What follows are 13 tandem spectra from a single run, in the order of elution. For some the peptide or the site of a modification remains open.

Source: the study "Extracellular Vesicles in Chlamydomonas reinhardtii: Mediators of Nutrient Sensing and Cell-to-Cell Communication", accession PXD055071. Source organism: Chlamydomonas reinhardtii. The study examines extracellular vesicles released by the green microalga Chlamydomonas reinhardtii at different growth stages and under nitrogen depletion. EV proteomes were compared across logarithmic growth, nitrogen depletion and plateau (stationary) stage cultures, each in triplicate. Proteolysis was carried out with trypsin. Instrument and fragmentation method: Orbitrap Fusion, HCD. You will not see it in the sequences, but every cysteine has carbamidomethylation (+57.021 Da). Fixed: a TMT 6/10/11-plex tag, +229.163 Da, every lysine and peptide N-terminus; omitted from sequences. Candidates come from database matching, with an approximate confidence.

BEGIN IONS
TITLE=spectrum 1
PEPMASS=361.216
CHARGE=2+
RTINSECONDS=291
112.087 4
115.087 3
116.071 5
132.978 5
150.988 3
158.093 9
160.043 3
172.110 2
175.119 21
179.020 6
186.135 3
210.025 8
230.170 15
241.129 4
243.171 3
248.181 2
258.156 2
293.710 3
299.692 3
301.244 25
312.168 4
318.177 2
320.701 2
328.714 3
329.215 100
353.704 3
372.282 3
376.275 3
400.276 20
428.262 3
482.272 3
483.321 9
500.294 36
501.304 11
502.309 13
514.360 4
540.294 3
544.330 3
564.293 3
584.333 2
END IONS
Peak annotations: nothing assigned
Best match: unassigned

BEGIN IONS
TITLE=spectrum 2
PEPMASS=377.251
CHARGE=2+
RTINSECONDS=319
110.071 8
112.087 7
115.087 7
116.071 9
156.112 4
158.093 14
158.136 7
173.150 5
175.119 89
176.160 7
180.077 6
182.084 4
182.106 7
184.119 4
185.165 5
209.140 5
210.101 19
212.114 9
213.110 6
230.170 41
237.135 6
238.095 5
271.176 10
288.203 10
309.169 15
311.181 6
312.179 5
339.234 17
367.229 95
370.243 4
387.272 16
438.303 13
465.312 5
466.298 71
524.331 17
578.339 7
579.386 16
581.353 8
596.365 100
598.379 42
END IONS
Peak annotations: nothing assigned
Best match: none found

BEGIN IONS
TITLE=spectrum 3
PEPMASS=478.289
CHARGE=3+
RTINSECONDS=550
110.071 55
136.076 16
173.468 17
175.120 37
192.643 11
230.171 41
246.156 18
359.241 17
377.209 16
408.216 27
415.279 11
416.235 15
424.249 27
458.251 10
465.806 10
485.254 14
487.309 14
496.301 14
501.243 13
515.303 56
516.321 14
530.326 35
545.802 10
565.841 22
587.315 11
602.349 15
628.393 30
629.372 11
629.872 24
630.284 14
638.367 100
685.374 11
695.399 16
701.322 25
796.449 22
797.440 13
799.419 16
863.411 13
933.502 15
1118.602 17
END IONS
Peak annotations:
* 230.171 = intact tag
* 175.120 = y1
* 530.326 = b5 2+
* 629.872 = b7 2+
* 565.841 = b6 2+
* 485.254 = y4-H2O
* 415.279 = b3 2+
* 465.806 = b4 2+
* 545.802 = y7 2+
Best match: LKETEAQR
Estimated confidence: probable, 85%
Calculated mass: 1431.8451 Da | Matched intensity: 23%

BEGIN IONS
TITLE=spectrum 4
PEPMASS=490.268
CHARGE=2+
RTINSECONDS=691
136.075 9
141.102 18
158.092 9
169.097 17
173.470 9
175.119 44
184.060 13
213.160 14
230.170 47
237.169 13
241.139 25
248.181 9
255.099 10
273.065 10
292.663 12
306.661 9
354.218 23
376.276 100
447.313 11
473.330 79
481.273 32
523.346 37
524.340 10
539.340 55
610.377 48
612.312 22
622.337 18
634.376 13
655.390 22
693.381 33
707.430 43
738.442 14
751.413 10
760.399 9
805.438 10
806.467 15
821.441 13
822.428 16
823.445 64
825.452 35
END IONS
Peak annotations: nothing assigned
Best match: unidentified

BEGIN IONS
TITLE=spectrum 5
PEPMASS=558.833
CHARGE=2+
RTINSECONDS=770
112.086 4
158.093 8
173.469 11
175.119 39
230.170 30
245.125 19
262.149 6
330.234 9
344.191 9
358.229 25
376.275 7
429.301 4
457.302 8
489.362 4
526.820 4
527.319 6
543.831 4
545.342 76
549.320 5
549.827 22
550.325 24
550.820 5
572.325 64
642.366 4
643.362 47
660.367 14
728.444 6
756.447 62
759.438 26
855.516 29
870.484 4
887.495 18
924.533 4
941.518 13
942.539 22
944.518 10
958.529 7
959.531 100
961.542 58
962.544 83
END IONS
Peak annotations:
* 545.342 = y5
* 572.325 = b3
* 756.447 = b5
* 643.362 = b4
* 175.119 = y1
* 230.170 = intact tag
* 855.516 = b6
* 759.438 = y7
* 358.229 = b1
* 550.325 = precursor-NH3 2+
* 549.827 = precursor-H2O 2+
* 942.539 = b7
* 245.125 = y2-NH3
* 660.367 = y6
* 344.191 = y3-NH3
* 330.234 = a1
* 158.093 = y1-NH3
* 457.302 = b2
* 262.149 = y2
* 924.533 = b7-H2O
* 429.301 = a2
* 112.086 = immonium R-NH3
Best match: QVDAIVSR
Estimated confidence: secure, 98%
Calculated mass: 1115.6502 Da | Matched intensity: 61%

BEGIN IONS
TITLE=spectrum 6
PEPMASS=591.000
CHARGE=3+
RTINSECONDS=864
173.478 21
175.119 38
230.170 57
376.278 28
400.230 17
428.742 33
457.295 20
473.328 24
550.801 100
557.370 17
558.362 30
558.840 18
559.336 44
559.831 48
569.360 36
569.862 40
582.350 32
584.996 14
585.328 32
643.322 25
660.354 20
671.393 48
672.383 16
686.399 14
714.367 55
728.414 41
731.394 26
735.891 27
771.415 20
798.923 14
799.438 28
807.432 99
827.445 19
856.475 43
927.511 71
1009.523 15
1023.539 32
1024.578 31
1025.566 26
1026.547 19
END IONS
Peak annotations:
* 927.511 = b7
* 230.170 = intact tag
* 714.367 = y5-NH3
* 175.119 = y1
* 585.328 = precursor-NH3 3+
* 799.438 = b6
* 735.891 = y12 2+
* 731.394 = y5
* 827.445 = y6-NH3
* 798.923 = b12 2+
* 584.996 = precursor-H2O 3+
Best match: AALQADQLRDERR
Estimated confidence: outside chance, 30%
Also possible: AALQDAQLRDERR, outside chance, 5%

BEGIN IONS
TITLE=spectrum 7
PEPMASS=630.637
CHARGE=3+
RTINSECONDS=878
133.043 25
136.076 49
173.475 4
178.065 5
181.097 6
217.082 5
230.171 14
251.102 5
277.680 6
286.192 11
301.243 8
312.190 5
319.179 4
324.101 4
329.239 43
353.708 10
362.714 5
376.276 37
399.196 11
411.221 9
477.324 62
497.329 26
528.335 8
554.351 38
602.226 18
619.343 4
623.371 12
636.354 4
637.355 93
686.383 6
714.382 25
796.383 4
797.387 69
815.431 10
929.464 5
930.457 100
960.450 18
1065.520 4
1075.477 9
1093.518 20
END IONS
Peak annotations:
* 930.457 = b7
* 637.355 = y3
* 797.387 = y4
* 477.324 = y2
* 136.076 = immonium Y
* 329.239 = b1
* 554.351 = b4
* 376.276 = y1
* 497.329 = b3
* 714.382 = b5
* 133.043 = immonium C(cam)
* 1093.518 = b8
* 960.450 = y5
* 602.226 = int(PAGCTD)
* 230.171 = intact tag
* 399.196 = y4 2+
* 815.431 = b6
* 1075.477 = y6
* 301.243 = a1
* 686.383 = a5
* 217.082 = int(TD)
* 1065.520 = a8
* 619.343 = y3-H2O
* 324.101 = int(YC)
* 319.179 = y3 2+
Best match: VPAGCTDYCCTK
Estimated confidence: secure, 99%
Calculated mass: 1888.8887 Da | Matched intensity: 88%

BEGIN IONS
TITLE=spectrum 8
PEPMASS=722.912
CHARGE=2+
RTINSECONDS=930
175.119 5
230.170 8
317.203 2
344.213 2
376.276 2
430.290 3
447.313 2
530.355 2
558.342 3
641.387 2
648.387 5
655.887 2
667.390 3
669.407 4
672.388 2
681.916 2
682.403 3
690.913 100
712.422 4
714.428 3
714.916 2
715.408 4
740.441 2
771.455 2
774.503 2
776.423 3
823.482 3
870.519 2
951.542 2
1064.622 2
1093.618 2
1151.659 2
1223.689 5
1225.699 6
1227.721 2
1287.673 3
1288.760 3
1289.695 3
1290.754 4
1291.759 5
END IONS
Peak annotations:
* 690.913 = precursor-CH4SO 2+
* 230.170 = intact tag
* 175.119 = y1
* 712.422 = b5-CH4SO
* 669.407 = y6
* 558.342 = b3
* 776.423 = b5
* 823.482 = y8-CH4SO
* 430.290 = b2
* 951.542 = y9-CH4SO
* 317.203 = b1
* 740.441 = y7
* 1064.622 = y10-CH4SO
* 1093.618 = b9-CH4SO
* 530.355 = a3
* 641.387 = b4-CH4SO
Best match: SLQM[Oxidation]APQGVIR
Estimated confidence: probable, 90%
Calculated mass: 1443.8071 Da | Matched intensity: 68%

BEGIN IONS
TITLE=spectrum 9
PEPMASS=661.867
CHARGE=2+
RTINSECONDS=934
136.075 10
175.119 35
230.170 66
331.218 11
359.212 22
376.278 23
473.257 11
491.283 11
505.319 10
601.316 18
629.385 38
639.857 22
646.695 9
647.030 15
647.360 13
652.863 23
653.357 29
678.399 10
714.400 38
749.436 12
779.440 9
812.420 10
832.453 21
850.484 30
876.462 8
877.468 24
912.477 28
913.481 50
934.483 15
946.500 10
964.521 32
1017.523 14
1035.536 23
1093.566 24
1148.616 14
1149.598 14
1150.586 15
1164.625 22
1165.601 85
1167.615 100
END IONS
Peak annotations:
* 230.170 = intact tag
* 714.400 = b5
* 175.119 = y1
* 964.521 = y9
* 850.484 = y8
* 653.357 = precursor-NH3 2+
* 877.468 = b6
* 652.863 = precursor-H2O 2+
* 1035.536 = b8
* 359.212 = b1
* 601.316 = b4
* 934.483 = b7
* 1148.616 = b9
* 1017.523 = b8-H2O
* 473.257 = b2
* 331.218 = a1
* 136.075 = immonium Y
* 779.440 = y7
Best match: ENAGLYGTIR
Estimated confidence: secure, 99%
Calculated mass: 1321.7193 Da | Matched intensity: 43%

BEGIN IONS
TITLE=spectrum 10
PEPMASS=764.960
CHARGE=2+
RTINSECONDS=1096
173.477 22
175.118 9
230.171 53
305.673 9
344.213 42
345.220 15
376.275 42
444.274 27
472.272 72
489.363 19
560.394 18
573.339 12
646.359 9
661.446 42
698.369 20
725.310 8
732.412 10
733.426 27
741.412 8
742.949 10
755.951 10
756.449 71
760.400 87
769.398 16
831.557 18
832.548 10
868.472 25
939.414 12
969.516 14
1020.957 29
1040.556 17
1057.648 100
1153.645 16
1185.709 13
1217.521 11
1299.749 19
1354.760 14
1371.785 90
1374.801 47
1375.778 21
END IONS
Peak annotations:
* 1057.648 = y8
* 472.272 = b2
* 756.449 = precursor-NH3 2+
* 230.171 = intact tag
* 661.446 = y4
* 344.213 = b1
* 376.275 = y1
* 444.274 = a2
* 868.472 = b6
* 698.369 = b4
* 489.363 = y2
* 831.557 = y6
* 560.394 = y3
* 1040.556 = b8
* 769.398 = b5
* 1153.645 = b9
* 969.516 = b7
* 1185.709 = y9
* 755.951 = precursor-H2O 2+
* 741.412 = a5
Best match: NQPEAVTALK
Estimated confidence: secure, 99%
Calculated mass: 1527.9026 Da | Matched intensity: 58%

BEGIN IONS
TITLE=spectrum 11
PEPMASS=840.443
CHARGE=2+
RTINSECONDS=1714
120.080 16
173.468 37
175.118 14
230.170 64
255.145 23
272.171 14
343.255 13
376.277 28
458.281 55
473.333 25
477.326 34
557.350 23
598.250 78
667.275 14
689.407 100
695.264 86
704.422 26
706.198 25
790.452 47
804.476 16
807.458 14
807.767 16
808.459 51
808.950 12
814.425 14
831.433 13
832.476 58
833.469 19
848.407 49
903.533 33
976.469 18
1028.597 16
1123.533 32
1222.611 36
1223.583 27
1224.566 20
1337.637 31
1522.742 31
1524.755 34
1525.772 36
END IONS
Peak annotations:
* 230.170 = intact tag
* 832.476 = b5
* 458.281 = b2
* 848.407 = y7
* 1222.611 = y10
* 1123.533 = y9
* 1337.637 = y11
* 704.422 = b4
* 255.145 = y2-NH3
* 557.350 = b3
* 976.469 = y8
* 1028.597 = b7
* 120.080 = immonium F
* 175.118 = y1
* 272.171 = y2
* 343.255 = b1
* 831.433 = precursor-H2O 2+
Best match: LDVFQPVYGCPR
Estimated confidence: secure, 99%
Calculated mass: 1678.8704 Da | Matched intensity: 38%

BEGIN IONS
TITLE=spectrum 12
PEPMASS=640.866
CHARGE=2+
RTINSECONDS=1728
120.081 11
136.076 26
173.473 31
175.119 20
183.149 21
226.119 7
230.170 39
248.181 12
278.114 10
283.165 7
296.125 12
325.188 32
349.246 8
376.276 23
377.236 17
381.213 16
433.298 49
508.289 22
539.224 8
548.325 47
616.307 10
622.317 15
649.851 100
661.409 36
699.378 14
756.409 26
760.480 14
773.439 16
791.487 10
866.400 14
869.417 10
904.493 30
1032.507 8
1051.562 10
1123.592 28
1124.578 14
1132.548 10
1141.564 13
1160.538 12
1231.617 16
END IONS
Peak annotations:
* 230.170 = intact tag
* 904.493 = y8
* 136.076 = immonium Y
* 508.289 = y4
* 175.119 = y1
* 377.236 = b1
* 773.439 = b5
* 120.081 = immonium F
* 349.246 = a1
Best match: FPLADGLYR
Estimated confidence: uncertain, 40%

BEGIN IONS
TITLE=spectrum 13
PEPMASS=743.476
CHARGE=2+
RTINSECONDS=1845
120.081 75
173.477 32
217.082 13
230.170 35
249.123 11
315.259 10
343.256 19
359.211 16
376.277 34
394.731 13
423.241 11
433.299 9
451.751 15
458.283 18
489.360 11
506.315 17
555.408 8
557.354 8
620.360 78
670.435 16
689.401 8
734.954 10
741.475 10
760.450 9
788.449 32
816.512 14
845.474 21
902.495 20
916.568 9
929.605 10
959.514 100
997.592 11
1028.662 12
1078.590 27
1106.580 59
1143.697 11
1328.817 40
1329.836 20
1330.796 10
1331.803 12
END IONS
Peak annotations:
* 230.170 = intact tag
* 376.277 = y1
* 343.256 = b1
* 458.283 = b2
* 670.435 = b4
* 816.512 = y5
* 1028.662 = y7
* 489.360 = y2
* 1143.697 = y8
* 997.592 = b7
* 929.605 = y6
* 315.259 = a1
* 741.475 = b5
* 734.954 = precursor-NH3 2+
* 557.354 = b3
Best match: LDVLAQQLK
Estimated confidence: secure, 98%
Calculated mass: 1484.9332 Da | Matched intensity: 25%